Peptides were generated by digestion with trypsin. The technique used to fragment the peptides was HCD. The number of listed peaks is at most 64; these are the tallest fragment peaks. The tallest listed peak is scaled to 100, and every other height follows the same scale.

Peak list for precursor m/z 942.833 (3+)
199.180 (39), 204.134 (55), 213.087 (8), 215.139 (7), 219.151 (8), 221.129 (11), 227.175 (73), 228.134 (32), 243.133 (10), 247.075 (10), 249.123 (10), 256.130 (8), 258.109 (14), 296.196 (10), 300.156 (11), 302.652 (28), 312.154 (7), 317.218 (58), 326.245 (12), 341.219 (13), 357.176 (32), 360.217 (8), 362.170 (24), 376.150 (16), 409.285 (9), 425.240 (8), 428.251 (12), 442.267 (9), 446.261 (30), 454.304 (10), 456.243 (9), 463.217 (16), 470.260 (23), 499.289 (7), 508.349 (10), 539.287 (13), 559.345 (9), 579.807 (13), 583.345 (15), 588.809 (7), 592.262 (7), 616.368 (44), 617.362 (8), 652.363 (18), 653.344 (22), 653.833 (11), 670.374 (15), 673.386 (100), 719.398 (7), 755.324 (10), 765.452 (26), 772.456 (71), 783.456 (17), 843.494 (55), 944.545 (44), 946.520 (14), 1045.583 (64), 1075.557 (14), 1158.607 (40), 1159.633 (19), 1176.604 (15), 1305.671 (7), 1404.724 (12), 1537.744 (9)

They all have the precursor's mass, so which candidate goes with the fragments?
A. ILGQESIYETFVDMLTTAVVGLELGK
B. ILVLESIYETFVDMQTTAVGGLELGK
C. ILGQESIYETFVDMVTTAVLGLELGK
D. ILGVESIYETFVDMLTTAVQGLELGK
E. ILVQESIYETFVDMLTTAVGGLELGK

ILVQESIYETFVDMLTTAVGGLELGK, listed as E. Match counts for b and y ions: 6 for A, 12 for B, 6 for C, 7 for D and 20 for E.

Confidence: very high
Explained peaks: 673.386: y7, 227.175: b2, 772.456: y8, 1045.583: y11, 317.218: y3, 204.134: y2, 843.494: y9, 616.368: y6, 944.545: y10, 1158.607: b10-18, 199.180: a2, 228.134: internal-VQ, 357.176: internal-VQE, 446.261: y4, 765.452: b7-18, 362.170: internal-FVD, 470.260: internal-LVQE, 653.344: b6-17, 652.363: b6-18, 783.456: b7, 463.217: internal-TFVD, 670.374: b6, 583.345: b5, 1176.604: b10, 258.109: internal-QE, 946.520: b8, 1075.557: b9, 341.219: internal-LVQ, 428.251: y4-18, 326.245: b3, 1404.724: y14, 300.156: internal-GLE, 221.129: internal-TF-28, 249.123: internal-TF, 243.133: internal-LE, 454.304: b4, 247.075: internal-DM, 559.345: y5, 215.139: internal-LT, 1305.671: b11-18